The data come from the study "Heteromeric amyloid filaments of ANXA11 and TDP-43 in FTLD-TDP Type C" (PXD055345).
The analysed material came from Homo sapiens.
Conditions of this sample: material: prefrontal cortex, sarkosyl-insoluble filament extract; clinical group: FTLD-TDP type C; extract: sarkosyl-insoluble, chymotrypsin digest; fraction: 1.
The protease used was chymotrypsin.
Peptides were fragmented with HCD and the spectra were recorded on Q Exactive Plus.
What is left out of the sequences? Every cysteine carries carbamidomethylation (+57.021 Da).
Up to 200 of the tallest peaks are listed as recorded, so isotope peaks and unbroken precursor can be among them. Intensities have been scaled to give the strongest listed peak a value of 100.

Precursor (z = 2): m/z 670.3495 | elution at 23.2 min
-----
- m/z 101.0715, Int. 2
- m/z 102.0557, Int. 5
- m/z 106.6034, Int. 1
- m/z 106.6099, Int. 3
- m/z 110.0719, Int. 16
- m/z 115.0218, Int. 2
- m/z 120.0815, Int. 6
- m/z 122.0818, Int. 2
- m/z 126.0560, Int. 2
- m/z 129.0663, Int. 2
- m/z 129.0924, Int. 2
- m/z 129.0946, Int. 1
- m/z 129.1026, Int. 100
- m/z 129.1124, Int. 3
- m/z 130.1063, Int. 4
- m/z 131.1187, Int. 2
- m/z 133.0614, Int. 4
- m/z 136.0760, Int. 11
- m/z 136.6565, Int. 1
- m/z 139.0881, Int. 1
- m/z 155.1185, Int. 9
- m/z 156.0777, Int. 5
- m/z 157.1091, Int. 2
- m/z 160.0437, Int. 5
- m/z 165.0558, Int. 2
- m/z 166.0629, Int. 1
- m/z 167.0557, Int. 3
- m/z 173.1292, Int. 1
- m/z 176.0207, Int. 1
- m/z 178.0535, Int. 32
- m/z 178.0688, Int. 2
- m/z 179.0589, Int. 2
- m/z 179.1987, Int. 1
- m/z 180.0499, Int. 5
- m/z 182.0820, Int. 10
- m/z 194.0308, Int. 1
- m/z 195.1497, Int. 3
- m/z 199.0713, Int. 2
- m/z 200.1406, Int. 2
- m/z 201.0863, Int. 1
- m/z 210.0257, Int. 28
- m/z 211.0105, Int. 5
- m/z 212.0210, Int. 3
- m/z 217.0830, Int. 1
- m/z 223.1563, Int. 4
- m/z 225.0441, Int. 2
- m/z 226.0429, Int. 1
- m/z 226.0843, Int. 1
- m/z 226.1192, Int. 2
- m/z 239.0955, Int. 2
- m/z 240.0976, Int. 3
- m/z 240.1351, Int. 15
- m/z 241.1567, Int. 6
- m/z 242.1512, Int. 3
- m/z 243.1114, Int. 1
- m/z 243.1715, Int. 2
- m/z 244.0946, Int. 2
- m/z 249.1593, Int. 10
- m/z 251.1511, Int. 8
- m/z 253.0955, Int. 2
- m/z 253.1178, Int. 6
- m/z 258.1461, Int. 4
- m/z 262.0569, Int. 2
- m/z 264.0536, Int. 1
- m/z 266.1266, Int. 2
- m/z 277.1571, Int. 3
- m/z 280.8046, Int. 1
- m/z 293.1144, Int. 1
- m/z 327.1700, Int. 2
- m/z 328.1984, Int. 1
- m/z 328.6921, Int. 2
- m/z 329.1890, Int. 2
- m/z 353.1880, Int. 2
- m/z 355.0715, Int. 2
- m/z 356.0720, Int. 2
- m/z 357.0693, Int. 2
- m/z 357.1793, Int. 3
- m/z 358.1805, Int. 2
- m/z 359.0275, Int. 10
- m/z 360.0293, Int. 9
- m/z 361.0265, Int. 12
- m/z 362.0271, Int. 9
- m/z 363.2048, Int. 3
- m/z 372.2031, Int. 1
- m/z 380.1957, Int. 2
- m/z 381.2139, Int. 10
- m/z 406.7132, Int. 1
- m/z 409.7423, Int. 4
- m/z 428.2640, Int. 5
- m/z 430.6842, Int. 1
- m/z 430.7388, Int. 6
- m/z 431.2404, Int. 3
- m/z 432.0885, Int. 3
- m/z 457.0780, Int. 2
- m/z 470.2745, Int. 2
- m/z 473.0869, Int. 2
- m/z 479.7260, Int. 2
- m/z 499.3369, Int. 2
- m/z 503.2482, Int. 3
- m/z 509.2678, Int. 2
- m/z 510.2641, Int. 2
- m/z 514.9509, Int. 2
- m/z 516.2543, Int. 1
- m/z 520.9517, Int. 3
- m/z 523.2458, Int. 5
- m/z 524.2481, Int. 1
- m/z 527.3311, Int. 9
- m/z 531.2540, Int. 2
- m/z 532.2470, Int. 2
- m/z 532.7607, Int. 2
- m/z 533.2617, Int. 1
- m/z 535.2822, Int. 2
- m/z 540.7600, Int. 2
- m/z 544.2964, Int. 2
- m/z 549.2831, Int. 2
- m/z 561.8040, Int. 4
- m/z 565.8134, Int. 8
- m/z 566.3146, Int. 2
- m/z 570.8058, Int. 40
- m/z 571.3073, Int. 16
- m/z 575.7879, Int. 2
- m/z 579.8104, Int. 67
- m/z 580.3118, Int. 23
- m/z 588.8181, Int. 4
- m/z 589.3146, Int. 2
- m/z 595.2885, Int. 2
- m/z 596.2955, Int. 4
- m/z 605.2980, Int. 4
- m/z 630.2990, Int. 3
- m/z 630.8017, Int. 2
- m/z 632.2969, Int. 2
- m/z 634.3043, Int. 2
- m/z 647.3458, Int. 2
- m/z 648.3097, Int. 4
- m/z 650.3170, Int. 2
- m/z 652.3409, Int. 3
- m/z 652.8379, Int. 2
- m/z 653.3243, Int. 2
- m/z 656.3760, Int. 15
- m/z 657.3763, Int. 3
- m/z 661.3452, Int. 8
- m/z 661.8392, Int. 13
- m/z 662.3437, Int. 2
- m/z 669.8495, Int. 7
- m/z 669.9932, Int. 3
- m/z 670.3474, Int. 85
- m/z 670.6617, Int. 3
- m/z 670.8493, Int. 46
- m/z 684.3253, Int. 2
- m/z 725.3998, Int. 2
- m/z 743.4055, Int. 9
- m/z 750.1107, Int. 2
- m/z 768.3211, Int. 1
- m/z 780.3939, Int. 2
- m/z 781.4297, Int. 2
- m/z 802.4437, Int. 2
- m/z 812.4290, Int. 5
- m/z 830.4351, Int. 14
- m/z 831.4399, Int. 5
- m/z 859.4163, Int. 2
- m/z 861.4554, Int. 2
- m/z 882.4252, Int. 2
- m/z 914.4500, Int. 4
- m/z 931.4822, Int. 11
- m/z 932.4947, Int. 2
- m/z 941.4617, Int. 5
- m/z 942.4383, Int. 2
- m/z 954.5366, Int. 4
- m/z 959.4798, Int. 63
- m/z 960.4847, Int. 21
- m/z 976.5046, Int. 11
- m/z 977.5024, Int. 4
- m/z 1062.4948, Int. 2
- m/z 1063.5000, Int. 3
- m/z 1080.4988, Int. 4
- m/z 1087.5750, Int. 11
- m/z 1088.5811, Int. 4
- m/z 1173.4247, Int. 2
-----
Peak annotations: {"182.0820": "y1 +Y", "253.1178": "y2 +A", "381.2139": "y3 +K", "510.2641": "y4 +E", "684.3253": "y6 +SS", "329.1890": "b3 +RAT", "428.2640": "b4 +V", "527.3311": "b5 +V", "656.3760": "b6 +E", "328.6921": "b6^2", "743.4055": "b7 +S", "372.2031": "b7^2", "830.4351": "b8 +S", "959.4798": "b9 +E", "1087.5750": "b10 +K", "544.2964": "b10^2", "579.8104": "b11^2 +A", "725.3998": "b7-H2O", "363.2048": "b7-H2O^2", "812.4290": "b8-H2O", "406.7132": "b8-H2O^2", "941.4617": "b9-H2O", "942.4383": "b9-NH3", "535.2822": "b10-H2O^2", "570.8058": "b11-H2O^2", "129.1124": "a1", "499.3369": "a5", "802.4437": "a8", "931.4822": "a9", "661.3452": "prec-H2O^2", "661.8392": "prec-NH3^2", "670.3474": "prec^2", "199.0713": "int. ES-H2O", "200.1406": "int. KA", "217.0830": "int. ES", "240.1351": "int. EK-H2O", "258.1461": "int. EK", "102.0557": "imm. E", "136.0760": "imm. Y", "571.3073": "b11-H2O^2+i", "580.3118": "b11^2+i", "657.3763": "b6+i", "662.3437": "prec-NH3^2+i", "670.8493": "prec^2+i", "831.4399": "b8+i", "960.4847": "b9+i", "1088.5811": "b10+i"}
Best candidate: RATVVESSEKAY (highly likely)
PTMs: none
Monoisotopic mass: 1338.6779 Da
Species: Homo sapiens
Measured neutral mass: 1338.684 Da
Order not fixed by the main ion series: R1-T3